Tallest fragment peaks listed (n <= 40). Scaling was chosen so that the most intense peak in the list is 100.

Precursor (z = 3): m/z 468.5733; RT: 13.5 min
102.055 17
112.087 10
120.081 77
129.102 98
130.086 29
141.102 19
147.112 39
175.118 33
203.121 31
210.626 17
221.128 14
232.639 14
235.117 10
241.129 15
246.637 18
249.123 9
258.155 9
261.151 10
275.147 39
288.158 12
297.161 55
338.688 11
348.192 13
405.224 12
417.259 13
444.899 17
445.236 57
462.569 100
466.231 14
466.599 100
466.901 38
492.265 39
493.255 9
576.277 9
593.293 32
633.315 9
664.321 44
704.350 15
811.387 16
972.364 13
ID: TRPHTFASNSGTK
Probability correct: 99%
Mods: none
Precursor error: +2.0 ppm
Explained intensity: 55%
Backbone bonds with an ion: 6 of 12
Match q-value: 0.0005
Stretches of unproven order: T1-R2, P3-H4, S8-T12
What each peak is:
112.087,immonium R-NH3
120.081,immonium F
129.102,y1-H2O
130.086,y1-NH3
147.112,y1
221.128,TF-CO internal
235.117,PH internal
241.129,b2-NH3
246.637,b4++
249.123,TF internal
258.155,b2
288.158,y3-NH3
297.161,b5++
462.569,precursor-H2O+++
492.265,b4
593.293,y6
664.321,y7
811.387,y8

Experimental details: Species sampled: Musa AAB Group. Sample conditions: material: fruit pulp; extract: phenol extraction, ammonium acetate precipitation, tryptic digest. The peptides come from proteins digested with trypsin. MS/MS acquired on Q Exactive.